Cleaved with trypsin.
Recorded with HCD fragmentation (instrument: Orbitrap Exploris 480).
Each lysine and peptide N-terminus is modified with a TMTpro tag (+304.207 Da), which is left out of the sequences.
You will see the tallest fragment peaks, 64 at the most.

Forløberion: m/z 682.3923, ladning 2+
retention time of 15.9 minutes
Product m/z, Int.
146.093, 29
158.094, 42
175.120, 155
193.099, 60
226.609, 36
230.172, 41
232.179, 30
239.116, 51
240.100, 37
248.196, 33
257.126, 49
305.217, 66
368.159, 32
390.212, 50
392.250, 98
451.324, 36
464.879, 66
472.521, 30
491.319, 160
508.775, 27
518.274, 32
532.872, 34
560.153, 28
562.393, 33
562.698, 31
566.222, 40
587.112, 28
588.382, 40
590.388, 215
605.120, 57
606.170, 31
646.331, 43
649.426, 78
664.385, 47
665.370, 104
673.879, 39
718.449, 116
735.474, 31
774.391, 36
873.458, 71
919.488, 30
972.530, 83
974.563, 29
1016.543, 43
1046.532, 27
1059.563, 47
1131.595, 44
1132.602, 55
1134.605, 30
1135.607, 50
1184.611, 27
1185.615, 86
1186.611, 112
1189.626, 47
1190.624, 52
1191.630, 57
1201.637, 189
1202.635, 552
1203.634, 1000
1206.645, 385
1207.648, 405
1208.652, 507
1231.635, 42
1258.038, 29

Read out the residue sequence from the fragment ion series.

The precursor at m/z 682.3923 with charge 2+ has a neutral mass of 1362.770 Da.

y ladder, starting at 19.018 for water plus a proton, read from the C-terminus:
y1 175.120: +156.102 = R
y3 390.212: +215.092 = a gap (could be N + T, or Q + S, in either order)
y4 518.274: +128.062 = Q
y5 646.331: +128.057 = Q
y6 774.391: +128.060 = Q
y7 873.458: +99.067 = V
y8 972.530: +99.072 = V
The whole peptide (MH+) lies 391.25 above the last y ion, matching S with the terminal +304.21

The b ions, taken from the N-terminus, build up from a proton (1.007):
b1 392.250: +391.243 = S with the terminal +304.21
b2 491.319: +99.069 = V
b3 590.388: +99.069 = V
b4 718.449: +128.061 = Q
b6 974.563: +256.114 = possibly Q + Q
End of the b ladder to MH+ - H2O: 371.20 = a gap (residues unknown)

Sequence with mass gaps: SVVQQQ(215.092 Da)R.

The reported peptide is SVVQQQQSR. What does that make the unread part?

Gap 215.092 -> QS (215.091)
Peptide mass: 1362.754 Da (calculated).

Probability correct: 99%
Fragment assignments: 175.120 (y1+ +R); 390.212 (y3+ +QS); 518.274 (y4+ +Q); 646.331 (y5+ +Q); 774.391 (y6+ +Q); 873.458 (y7+ +V); 972.530 (y8+ +V); 392.250 (b1+ +S); 491.319 (b2+ +V); 590.388 (b3+ +V); 718.449 (b4+ +Q); 974.563 (b6+ +QQ); 158.094 (y1-NH3+); 562.393 (a3+); 673.879 (precursor-NH3++); 305.217 (whole tag)